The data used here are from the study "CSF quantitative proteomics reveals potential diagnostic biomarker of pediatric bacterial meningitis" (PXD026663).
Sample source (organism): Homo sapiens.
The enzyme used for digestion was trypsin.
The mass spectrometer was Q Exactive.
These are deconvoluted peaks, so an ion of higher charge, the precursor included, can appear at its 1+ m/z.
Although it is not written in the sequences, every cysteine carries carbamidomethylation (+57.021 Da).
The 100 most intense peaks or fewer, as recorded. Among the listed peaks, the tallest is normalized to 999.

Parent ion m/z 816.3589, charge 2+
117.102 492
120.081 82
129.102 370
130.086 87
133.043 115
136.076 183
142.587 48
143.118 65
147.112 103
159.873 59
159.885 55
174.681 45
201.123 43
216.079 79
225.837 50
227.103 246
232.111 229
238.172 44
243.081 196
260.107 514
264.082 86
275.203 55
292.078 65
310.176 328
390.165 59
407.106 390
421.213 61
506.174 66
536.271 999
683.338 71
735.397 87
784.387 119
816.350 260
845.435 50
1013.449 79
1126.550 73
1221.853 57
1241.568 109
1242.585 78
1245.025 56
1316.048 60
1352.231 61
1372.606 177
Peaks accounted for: y1 +K at 147.112 | y2 +Y at 310.176 | y4 +PE at 536.271 | y5 +F at 683.338 | y6 +T at 784.387 | y8 +ND at 1013.449 | y9 +L at 1126.550 | y10 +D at 1241.568 | y11 +M at 1372.606 | b2 +VC at 260.107 | b4 +MD at 506.174 | y1-H2O at 129.102 | y1-NH3 at 130.086 | a2 at 232.111 | internal-PE at 227.103 | internal-CM-CO at 264.082 | internal-CM at 292.078 | internal-PEY at 390.165 | internal-CMD at 407.106 | immonium F at 120.081 | immonium C(cam) at 133.043 | immonium Y at 136.076
Putative peptide: VCMDLNDTFPEYK
Conf.: 99%
Other contenders: none
Elemental formula: C71H106N16O24S2; Explained intensity: 69%; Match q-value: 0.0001; Species: Homo sapiens; Neutral mass: 1630.703 Da; Residues the ladder does not order: V1-C2, N6-D7, P10-E11